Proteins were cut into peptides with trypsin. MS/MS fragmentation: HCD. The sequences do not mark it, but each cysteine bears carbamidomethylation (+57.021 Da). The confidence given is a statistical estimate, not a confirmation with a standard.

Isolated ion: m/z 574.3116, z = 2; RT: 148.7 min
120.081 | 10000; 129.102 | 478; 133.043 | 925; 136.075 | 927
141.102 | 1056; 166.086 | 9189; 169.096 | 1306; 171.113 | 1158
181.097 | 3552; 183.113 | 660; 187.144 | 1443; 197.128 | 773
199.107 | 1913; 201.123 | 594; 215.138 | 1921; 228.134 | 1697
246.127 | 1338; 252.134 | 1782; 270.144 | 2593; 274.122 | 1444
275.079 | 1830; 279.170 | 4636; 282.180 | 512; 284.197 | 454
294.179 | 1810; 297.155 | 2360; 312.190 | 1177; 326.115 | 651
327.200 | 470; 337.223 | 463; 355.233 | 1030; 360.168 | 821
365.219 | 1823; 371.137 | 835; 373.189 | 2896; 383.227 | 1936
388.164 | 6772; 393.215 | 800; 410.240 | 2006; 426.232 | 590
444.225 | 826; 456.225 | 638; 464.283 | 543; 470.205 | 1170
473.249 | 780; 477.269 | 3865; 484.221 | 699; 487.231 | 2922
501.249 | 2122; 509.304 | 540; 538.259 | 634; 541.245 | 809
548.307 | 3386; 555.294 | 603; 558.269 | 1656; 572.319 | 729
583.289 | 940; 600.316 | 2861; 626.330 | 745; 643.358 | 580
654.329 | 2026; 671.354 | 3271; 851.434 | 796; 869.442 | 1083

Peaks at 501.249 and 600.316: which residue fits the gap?
The match is valine (V): gap 99.067, residue mass 99.068.

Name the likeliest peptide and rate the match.
LNCLVAPTLF
ID confidence: 99%

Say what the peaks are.
166.086 y1, 279.170 y2, 477.269 y4, 548.307 y5, 228.134 b2, 388.164 b3, 501.249 b4, 600.316 b5, 671.354 b6, 371.137 b3-NH3, 484.221 b4-NH3, 583.289 b5-NH3, 654.329 b6-NH3, 360.168 a3, 572.319 a5, 643.358 a6, 141.102 AP-CO internal, 169.096 AP internal, 171.113 VA internal, 181.097 PT-H2O internal, 187.144 TL-CO internal, 197.128 TL-H2O internal, 199.107 PT internal, 215.138 TL internal, 246.127 CL-CO internal, 252.134 APT-H2O internal, 270.144 APT internal, 274.122 CL internal, 275.079 NC internal, 284.197 LVA internal, 294.179 PTL-H2O internal, 312.190 PTL internal, 373.189 CLV internal, 383.227 APTL internal, 444.225 CLVA internal, 487.231 NCLV internal, 120.081 immonium F, 133.043 immonium C(cam)

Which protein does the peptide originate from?
Probable D-lactate dehydrogenase, mitochondrial (LDHD, Q86WU2), residues 316 to 325.